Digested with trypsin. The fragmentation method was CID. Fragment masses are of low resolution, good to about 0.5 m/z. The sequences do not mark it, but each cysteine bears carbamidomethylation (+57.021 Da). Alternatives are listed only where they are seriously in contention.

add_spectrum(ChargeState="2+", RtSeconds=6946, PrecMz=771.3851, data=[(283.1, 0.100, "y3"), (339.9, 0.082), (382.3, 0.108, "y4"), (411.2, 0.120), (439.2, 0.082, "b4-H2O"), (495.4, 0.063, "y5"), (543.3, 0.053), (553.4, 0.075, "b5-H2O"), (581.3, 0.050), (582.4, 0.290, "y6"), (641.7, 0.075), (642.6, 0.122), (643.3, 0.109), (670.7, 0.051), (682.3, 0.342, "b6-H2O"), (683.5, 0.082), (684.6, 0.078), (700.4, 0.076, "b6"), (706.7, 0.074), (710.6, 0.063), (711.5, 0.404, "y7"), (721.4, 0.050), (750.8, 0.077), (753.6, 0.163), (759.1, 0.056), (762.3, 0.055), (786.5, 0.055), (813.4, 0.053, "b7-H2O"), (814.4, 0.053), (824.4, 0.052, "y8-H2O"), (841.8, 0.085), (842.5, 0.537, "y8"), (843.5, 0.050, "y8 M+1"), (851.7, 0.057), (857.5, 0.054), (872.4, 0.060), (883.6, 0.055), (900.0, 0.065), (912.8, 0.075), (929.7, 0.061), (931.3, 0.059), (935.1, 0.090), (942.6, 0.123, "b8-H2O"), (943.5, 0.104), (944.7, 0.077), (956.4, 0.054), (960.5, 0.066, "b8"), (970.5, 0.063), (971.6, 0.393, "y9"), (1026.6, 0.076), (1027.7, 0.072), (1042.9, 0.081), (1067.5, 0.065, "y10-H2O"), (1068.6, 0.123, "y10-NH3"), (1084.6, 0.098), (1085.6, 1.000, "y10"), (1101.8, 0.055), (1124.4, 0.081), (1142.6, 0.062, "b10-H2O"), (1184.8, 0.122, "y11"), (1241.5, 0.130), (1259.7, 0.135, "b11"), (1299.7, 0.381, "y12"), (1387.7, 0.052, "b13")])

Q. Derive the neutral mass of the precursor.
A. Multiplying (m/z − 1.00728) by 2 gives a neutral mass of 1540.756 Da.

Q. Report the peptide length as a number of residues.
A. 14 residues.

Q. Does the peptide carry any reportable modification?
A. Yes. Modification entry: a heavy SILAC label on K14.

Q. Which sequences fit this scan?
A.
#1 EIDVNEMESLVGAK(+8.01): confident, 99%